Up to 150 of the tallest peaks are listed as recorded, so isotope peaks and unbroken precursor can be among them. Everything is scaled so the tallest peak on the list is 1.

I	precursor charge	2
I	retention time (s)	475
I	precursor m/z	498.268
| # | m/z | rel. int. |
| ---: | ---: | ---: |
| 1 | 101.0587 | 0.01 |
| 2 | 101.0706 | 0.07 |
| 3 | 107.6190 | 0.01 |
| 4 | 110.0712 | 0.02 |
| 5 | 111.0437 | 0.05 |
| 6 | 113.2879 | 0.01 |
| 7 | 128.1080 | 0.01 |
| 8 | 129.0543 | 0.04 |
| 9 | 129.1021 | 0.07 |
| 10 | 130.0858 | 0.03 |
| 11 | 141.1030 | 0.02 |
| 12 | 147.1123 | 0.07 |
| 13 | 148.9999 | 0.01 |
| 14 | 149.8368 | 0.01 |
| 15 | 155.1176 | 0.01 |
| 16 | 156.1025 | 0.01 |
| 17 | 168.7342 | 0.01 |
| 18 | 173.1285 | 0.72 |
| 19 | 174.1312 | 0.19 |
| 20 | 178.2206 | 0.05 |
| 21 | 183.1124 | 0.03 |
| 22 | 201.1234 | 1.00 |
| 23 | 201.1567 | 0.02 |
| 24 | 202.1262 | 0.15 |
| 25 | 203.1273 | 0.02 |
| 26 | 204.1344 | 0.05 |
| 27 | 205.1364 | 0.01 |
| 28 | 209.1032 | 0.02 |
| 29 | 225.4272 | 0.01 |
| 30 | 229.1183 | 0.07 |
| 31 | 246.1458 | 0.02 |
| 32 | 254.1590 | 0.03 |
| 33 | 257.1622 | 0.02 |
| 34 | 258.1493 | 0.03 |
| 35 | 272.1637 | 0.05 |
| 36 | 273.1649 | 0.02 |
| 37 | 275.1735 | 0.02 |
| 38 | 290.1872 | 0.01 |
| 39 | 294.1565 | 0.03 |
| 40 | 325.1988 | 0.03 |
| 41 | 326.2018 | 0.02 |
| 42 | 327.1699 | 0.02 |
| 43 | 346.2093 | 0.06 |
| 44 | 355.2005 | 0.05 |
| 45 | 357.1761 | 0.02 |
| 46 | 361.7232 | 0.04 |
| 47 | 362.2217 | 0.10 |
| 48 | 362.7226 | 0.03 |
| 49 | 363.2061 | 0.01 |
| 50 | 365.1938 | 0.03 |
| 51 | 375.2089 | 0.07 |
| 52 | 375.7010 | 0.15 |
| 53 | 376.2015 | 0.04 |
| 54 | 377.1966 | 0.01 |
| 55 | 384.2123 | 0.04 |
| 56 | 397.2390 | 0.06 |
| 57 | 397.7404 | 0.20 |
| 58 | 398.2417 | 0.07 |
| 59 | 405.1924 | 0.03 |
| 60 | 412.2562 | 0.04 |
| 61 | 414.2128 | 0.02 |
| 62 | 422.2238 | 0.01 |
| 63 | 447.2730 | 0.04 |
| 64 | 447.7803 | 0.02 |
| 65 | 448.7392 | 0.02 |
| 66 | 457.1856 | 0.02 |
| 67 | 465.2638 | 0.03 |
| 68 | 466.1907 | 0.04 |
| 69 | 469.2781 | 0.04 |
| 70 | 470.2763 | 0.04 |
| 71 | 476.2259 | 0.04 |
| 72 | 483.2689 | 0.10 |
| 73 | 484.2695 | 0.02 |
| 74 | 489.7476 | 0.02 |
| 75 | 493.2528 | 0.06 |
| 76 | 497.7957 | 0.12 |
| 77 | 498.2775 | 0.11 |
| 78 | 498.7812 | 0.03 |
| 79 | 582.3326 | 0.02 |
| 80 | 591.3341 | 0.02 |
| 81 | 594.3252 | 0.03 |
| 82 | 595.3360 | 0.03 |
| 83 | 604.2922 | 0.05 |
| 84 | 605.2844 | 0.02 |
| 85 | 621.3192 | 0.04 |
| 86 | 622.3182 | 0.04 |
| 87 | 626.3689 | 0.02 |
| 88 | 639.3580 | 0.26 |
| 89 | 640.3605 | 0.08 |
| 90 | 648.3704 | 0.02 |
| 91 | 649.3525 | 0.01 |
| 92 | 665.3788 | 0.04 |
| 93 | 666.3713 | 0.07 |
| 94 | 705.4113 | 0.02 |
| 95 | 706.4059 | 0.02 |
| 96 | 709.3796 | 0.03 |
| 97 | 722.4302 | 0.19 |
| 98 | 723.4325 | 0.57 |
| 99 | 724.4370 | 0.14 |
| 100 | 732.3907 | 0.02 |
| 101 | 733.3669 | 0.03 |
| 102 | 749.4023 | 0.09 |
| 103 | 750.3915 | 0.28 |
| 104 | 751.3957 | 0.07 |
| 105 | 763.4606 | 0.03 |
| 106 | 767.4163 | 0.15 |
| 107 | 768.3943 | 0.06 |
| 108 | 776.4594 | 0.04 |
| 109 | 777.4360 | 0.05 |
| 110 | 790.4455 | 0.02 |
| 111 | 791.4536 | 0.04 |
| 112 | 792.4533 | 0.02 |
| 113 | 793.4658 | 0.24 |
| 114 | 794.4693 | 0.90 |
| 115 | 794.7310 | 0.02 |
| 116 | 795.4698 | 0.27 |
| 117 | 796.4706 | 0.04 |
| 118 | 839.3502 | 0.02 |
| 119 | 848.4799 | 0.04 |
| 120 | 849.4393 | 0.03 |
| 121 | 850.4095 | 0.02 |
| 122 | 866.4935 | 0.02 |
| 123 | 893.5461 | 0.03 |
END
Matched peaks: 147.1123 (y1 +K), 275.1735 (y2 +Q), 346.2093 (y3 +A), 483.2689 (y4 +H), 582.3326 (y5 +V), 639.3580 (y6 +G), 767.4163 (y7 +Q), 384.2123 (y7^2), 229.1183 (b2 +DI), 357.1761 (b3 +Q), 129.1021 (y1-H2O), 130.0858 (y1-NH3), 257.1622 (y2-H2O), 258.1493 (y2-NH3), 750.3915 (y7-NH3), 375.7010 (y7-NH3^2), 201.1234 (a2), 489.7476 (prec-NH3^2), 294.1565 (int. GVH), 365.1938 (int. GVHA), 398.2417 (int. IQGV), 101.0706 (imm Q), 110.0712 (imm H), 202.1262 (a2+i), 203.1273 (a2+2i), 376.2015 (y7-NH3^2+i), 484.2695 (y4+i), 640.3605 (y6+i), 751.3957 (y7-NH3+i)
Ranking:
- DIQGVHAQK (prob. 99%)
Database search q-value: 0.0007
Protein match: Ferredoxin--nitrite reductase, chloroplastic (NiR, A0AAT9H848)

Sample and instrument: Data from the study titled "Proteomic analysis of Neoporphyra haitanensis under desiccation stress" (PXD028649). Organism: Pyropia haitanensis. Conditions of this sample: material: thalli; treatment: desiccation to 5% relative water content. The digestion used trypsin. Which instrument and fragmentation? Orbitrap Fusion Lumos and HCD.